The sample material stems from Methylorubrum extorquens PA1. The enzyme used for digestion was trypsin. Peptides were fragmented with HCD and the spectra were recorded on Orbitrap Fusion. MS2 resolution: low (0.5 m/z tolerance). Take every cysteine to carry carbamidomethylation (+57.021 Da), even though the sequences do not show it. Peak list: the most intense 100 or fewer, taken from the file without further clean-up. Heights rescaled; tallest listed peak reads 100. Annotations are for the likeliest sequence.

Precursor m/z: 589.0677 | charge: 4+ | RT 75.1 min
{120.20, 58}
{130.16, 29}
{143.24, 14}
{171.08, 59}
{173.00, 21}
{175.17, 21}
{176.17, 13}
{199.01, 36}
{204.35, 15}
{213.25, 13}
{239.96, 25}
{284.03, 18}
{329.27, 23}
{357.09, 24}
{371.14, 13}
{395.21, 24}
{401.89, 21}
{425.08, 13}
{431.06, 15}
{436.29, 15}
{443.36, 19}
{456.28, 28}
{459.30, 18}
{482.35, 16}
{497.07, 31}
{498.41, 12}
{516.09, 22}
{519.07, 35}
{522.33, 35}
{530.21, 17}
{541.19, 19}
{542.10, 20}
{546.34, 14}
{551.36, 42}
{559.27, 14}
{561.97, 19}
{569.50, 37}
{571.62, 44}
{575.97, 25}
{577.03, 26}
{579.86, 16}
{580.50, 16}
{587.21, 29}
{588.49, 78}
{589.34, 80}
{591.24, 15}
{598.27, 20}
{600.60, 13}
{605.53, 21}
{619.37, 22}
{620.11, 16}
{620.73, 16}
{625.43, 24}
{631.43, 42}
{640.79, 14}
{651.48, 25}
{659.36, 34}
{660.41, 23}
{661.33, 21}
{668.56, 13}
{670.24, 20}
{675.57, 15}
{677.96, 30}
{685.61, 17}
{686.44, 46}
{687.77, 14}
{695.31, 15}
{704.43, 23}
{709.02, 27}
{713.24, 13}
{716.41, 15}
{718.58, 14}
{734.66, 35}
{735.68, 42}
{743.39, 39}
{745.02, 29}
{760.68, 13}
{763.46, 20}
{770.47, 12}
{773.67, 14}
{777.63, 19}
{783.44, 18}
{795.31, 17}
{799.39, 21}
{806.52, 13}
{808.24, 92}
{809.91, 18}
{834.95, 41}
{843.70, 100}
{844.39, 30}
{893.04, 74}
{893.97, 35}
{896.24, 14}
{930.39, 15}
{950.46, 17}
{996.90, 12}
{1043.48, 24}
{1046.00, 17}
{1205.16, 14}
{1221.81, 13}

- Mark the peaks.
  284.03 → y2 +HK
783.44 → y6
930.39 → y7 +F
1043.48 → y8 +L
522.33 → y8++
743.39 → y12++
808.24 → y13++ +E
893.04 → y15++ +VA
199.01 → b2 +VV
456.28 → b5 +LGS
569.50 → b6 +L
551.36 → b6-H2O
171.08 → a2
668.56 → b7 or y5
843.70 → b16++ or y14++
120.20 → immonium F

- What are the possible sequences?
  VVLGSLVAEDDLVLFDRNNHK
Assignment confidence: 99%